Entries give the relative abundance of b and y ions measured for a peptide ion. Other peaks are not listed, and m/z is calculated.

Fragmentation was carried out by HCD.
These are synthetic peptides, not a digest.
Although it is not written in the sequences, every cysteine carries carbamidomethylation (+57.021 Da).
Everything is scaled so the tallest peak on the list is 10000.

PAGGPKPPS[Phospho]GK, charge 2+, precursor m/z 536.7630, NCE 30
147.113=1100 y_1
169.097=10000 b_2
204.134=2000 y_2
226.119=2200 b_3
283.140=6001 b_4
508.288=3601 b_6
565.238=1400 y_5
904.429=2600 y_9

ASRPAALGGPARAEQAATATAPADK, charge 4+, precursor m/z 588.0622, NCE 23
147.113=370 y_1
334.198=741 b_7 2+
362.709=741 b_8 2+
387.703=1111 y_8 2+
391.219=1852 b_9 2+
430.230=2964 y_4
478.592=2964 b_15 3+
501.267=2222 y_5
502.271=5186 b_16 3+
525.950=1482 b_17 3+
554.305=3333 b_6
559.632=3333 b_18 3+
602.314=8149 y_6
616.994=370 b_20 3+
653.355=1852 b_14 2+
667.389=1111 b_7
673.352=5186 y_7
717.384=6294 b_15 2+
724.410=741 b_8
752.903=10000 b_16 2+
774.399=6665 y_8
781.432=1111 b_9
784.905=1111 y_16 2+
788.421=7036 b_17 2+
838.945=1852 b_18 2+
841.926=2222 y_18 2+
845.436=1111 y_9
874.464=741 b_19 2+
916.473=370 y_10

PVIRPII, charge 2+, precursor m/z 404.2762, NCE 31
132.102=500 y_1
197.128=1500 b_2
233.660=400 b_4 2+
282.187=600 b_5 2+
338.729=200 b_6 2+
342.239=800 y_3
466.314=300 b_4
498.340=2400 y_4
611.424=10000 y_5
676.450=400 b_6
710.492=8398 y_6

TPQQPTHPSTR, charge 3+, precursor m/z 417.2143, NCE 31
175.119=800 y_1
199.108=800 b_2
230.629=2800 y_4 2+
276.167=300 y_2
299.159=1200 y_5 2+
327.166=400 b_3
349.683=400 y_6 2+
363.199=1600 y_3
398.209=2000 y_7 2+
444.222=200 b_8 2+
455.225=600 b_4
460.251=10000 y_4
552.278=400 b_5
574.794=200 y_10 2+
597.310=1100 y_5
653.325=300 b_6
698.358=700 y_6
795.411=3601 y_7
923.469=300 y_8

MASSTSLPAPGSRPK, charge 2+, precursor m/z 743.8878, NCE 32
203.085=500 b_2
244.166=200 y_2
290.117=400 b_3
405.235=200 y_8 2+
565.229=100 b_6
641.373=1700 y_6
642.849=200 y_13 2+
678.313=300 b_7
712.410=400 y_7
809.463=10000 y_8
922.547=900 y_9
1009.579=1000 y_10
1110.627=400 y_11
1197.659=200 y_12
1284.691=300 y_13

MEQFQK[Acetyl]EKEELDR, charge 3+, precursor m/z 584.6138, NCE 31
175.119=2700 y_1
261.090=3201 b_2
290.146=600 y_2
389.149=1200 b_3
395.209=600 y_6 2+
403.230=1000 y_3
459.730=300 y_7 2+
532.273=1700 y_4
544.783=2900 y_8 2+
546.263=300 b_8 2+
608.812=2700 y_9 2+
661.315=2800 y_5
682.346=10000 y_10 2+
746.376=6802 y_11 2+
789.410=2600 y_6
810.897=7900 y_12 2+
918.453=2800 y_7
1088.558=2500 y_8
1216.617=1200 y_9
1363.685=300 y_10

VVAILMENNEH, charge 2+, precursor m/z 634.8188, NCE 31
156.077=6099 y_1
199.144=8101 b_2
270.181=10000 b_3
285.119=700 y_2
383.265=2700 b_4
399.162=1000 y_3
443.690=400 y_7 2+
496.349=400 b_5
513.205=1899 y_4
642.248=3000 y_5
773.288=6602 y_6
886.372=7798 y_7
999.456=1700 y_8
1070.494=5200 y_9
1169.562=300 y_10

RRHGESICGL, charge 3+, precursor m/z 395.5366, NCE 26
132.102=2300 y_1
189.123=2200 y_2
313.210=100 b_2
318.670=500 b_5 2+
349.154=400 y_3
362.186=2800 b_6 2+
418.728=3401 b_7 2+
498.743=4199 b_8 2+
527.254=10000 b_9 2+

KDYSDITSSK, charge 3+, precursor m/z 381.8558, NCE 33
147.113=8425 y_1
161.092=790 y_3 2+
211.616=527 y_4 2+
234.145=7108 y_2
244.129=2632 b_2
321.177=6581 y_3
407.193=1843 b_3
422.225=10000 y_4
494.225=527 b_4
535.309=790 y_5
609.251=8162 b_5
722.336=790 b_6
737.368=527 y_7

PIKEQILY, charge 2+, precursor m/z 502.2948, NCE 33
182.081=9902 y_1
211.144=1700 b_2
295.165=4900 y_2
298.674=300 b_5 2+
339.239=1500 b_3
355.216=5000 b_6 2+
411.758=1000 b_7 2+
468.282=1300 b_4
596.340=4600 b_5
709.424=10000 b_6
793.445=2500 y_6
822.508=1801 b_7
906.529=1200 y_7

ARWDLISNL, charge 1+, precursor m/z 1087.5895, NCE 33
228.146=1160 b_2
333.177=435 y_3
414.225=870 b_3
529.252=10000 b_4
642.336=2029 b_5
755.420=1594 b_6
842.452=580 b_7
860.451=1160 y_7
956.495=2463 b_8

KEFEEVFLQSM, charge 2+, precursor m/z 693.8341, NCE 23
150.058=2200 y_1
237.090=10000 y_2
365.149=3101 y_3
405.213=400 b_3
455.221=1000 b_7 2+
478.233=1400 y_4
511.763=2100 b_8 2+
534.256=700 b_4
575.793=1801 b_9 2+
619.309=3701 b_10 2+
625.301=2200 y_5
663.298=1000 b_5
724.370=600 y_6
762.367=5601 b_6
853.412=200 y_7
909.435=6802 b_7
982.455=200 y_8
1022.519=7100 b_8
1150.578=9600 b_9
1237.610=1500 b_10

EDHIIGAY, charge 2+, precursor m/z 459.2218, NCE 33
182.081=10000 y_1
248.114=100 b_4 2+
253.118=600 y_2
310.140=100 y_3
382.136=5601 b_3
495.220=2300 b_4
608.304=500 b_5
665.325=1400 b_6
736.362=800 b_7